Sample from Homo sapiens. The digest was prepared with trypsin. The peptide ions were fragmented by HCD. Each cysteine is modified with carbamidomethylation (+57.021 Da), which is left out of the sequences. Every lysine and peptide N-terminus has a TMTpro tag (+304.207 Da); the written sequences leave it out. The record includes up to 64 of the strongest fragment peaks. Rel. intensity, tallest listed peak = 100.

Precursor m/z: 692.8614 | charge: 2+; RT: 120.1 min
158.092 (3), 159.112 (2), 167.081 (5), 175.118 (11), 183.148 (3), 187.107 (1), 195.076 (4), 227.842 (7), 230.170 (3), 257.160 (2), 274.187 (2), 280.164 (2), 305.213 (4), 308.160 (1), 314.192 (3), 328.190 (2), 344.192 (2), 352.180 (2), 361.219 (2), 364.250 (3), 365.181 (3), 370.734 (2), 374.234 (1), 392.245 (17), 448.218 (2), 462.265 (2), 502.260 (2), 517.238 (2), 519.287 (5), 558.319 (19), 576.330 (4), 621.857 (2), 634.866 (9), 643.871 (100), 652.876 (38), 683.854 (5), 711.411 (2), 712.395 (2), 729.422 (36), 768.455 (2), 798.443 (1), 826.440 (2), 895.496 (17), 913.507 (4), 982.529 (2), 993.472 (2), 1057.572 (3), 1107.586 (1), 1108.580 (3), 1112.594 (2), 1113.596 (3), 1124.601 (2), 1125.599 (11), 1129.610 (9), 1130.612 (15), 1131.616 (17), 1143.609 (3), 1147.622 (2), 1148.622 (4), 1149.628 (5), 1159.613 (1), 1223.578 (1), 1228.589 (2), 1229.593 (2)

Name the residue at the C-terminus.
R, that is, arginine.

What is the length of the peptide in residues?
10 residues.

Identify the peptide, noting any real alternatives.
SPS[Phospho]PLGTSVR
Certainty: very high
Alternatives: none

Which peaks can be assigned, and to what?
158.092 = y1-NH3, 159.112 = internal SV-CO, 175.118 = y1, 187.107 = internal SV, 257.160 = y2-NH3, 274.187 = y2, 305.213 = whole tag, 344.192 = y3-NH3, 361.219 = y3, 364.250 = a1, 392.245 = b1, 462.265 = y4, 502.260 = y5-NH3, 519.287 = y5, 558.319 = b3-H3PO4, 643.871 = parent-H3PO4^2, 683.854 = parent-H2O^2, 711.411 = y7-H2O, 712.395 = y7-NH3, 729.422 = y7, 768.455 = b5-H3PO4, 798.443 = y8-H3PO4, 895.496 = y9-H3PO4, 993.472 = y9